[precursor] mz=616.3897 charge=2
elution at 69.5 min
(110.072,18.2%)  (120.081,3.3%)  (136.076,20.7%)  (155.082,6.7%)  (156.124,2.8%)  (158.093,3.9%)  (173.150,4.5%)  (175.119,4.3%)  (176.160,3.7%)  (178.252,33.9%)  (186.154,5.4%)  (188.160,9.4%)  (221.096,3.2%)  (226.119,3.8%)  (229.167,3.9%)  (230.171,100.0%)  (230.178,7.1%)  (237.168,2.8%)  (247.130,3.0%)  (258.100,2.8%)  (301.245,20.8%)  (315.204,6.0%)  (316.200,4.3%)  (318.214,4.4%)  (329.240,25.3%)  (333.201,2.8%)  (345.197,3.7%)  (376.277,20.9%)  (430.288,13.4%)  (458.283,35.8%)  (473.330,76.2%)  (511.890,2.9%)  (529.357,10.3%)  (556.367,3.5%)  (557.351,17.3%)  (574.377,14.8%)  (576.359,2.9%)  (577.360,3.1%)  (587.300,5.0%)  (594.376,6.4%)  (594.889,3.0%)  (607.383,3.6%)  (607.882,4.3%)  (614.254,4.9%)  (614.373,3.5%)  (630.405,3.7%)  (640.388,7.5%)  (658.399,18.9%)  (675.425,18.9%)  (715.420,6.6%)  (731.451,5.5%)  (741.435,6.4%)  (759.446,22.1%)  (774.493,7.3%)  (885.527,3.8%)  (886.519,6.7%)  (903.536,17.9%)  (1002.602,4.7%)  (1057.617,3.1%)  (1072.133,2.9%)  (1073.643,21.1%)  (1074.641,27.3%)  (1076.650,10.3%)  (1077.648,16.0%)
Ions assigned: cleaved tag = 230.17, y2+ = 473.33, b2+ = 458.28, b1+ = 329.24, b5+ = 759.45, y1+ = 376.28, a1+ = 301.25, y4+ = 675.43, b4+ = 658.40, y6+ = 903.54, b3+ = 557.35, y3+ = 574.38, a2+ = 430.29, a3+ = 529.36, b4-H2O+ = 640.39, y5+ = 774.49, y6-NH3+ = 886.52, b5-H2O+ = 741.44, a5+ = 731.45, parent-H2O++ iso1 = 607.88, y6-H2O+ = 885.53, a4+ = 630.41, parent-H2O++ = 607.38, y3-H2O+ = 556.37
Leading candidate: [TMT6plex]-VEVTTPK[TMT6plex]
Confidence in the match: secure, 99%
Formula: C50[13C]8H100N10[15N]2O16
Mass error: +4.8 ppm
Cleavages seen: 6 of 6
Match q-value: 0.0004
Protein match: Flagellar biosynthesis protein FlhF (Dhaf_4133, B8FTQ0)
Protein's organism: Desulfitobacterium hafniense

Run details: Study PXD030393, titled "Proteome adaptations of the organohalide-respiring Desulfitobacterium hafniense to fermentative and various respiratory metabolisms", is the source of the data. Material from Desulfitobacterium hafniense DCB-2 was analysed. Enzyme used for proteolysis: trypsin. Mass spectrometer Orbitrap Fusion Lumos, fragmentation HCD.